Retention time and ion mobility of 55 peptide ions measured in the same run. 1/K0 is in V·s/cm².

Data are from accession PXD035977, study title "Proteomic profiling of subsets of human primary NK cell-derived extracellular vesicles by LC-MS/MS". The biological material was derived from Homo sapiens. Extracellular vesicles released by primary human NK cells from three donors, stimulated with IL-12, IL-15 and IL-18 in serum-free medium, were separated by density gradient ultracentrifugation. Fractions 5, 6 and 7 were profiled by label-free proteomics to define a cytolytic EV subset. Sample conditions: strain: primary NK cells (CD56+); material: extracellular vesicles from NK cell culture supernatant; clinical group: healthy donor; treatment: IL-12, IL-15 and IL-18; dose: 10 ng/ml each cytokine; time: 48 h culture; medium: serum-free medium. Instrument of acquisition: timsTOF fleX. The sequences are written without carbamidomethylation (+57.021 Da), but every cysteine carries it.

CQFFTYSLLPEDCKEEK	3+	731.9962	34.1	1.001
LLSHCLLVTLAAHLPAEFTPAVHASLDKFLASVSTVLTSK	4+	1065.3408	62.9	1.176
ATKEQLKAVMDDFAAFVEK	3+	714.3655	43.4	0.904
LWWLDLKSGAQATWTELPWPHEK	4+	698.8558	53.4	0.991
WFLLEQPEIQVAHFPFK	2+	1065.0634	52.6	1.277
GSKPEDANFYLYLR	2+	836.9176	28.2	1.106
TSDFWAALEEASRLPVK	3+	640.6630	48.2	0.929
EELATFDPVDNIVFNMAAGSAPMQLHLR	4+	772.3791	58.3	1.013
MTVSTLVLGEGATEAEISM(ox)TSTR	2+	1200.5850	38.5	1.277
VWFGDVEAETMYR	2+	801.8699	37.7	1.073
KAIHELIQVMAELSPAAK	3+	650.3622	35.9	0.912
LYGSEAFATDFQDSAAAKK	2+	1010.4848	25.7	1.242
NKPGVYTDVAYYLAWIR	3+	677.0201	49.1	0.988
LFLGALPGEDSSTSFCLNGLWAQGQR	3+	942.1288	55.4	1.147
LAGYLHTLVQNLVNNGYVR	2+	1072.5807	46.3	1.275
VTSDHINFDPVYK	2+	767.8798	21.4	1.036
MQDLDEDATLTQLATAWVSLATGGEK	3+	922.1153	64.9	1.157
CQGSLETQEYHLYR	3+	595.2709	17.5	0.873
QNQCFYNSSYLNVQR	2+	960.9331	25.3	1.128
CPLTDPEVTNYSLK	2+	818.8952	26.6	1.096
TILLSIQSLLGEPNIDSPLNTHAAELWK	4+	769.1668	57.9	1.084
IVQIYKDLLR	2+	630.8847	27.5	0.996
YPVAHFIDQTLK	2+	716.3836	26.4	1.047
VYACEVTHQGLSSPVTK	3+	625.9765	17.1	0.865
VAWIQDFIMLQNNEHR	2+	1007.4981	44.5	1.260
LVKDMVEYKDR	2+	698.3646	10.7	1.023
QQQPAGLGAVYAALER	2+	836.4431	37.1	1.081
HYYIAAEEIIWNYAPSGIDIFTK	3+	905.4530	56.2	1.043
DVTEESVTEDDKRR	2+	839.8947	8.6	1.059
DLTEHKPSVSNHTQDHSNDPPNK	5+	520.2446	7.9	0.872
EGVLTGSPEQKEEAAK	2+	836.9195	10.2	1.105
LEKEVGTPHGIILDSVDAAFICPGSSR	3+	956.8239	37.5	1.059
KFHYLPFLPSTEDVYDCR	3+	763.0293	35.2	0.940
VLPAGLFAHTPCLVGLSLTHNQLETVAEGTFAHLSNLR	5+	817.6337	56.2	1.070
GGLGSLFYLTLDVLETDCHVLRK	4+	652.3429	59.1	0.896
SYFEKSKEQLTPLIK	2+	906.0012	20.8	1.149
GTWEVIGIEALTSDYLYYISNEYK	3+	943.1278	64.5	1.179
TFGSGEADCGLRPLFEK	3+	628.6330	28.0	0.952
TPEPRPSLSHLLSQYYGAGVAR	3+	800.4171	28.0	0.973
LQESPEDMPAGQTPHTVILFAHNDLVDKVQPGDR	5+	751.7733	33.2	1.004
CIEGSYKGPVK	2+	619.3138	9.3	0.939
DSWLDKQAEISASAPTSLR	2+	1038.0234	31.2	1.224
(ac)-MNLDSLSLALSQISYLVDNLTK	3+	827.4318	66.2	1.095
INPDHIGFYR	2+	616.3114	18.5	0.942
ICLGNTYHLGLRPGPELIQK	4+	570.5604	29.3	0.948
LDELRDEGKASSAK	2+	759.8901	8.0	1.024
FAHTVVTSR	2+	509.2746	8.4	0.875
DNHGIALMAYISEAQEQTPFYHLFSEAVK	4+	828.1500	58.5	1.006
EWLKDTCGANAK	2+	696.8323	10.9	0.996
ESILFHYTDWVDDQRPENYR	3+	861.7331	35.0	0.991
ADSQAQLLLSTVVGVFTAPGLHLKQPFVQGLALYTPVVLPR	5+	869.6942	64.7	1.138
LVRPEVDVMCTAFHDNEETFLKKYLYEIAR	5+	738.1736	47.2	1.019
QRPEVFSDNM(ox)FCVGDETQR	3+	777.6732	23.9	0.908
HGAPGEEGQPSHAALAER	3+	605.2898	8.2	0.909
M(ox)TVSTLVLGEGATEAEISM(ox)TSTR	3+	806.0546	33.4	1.048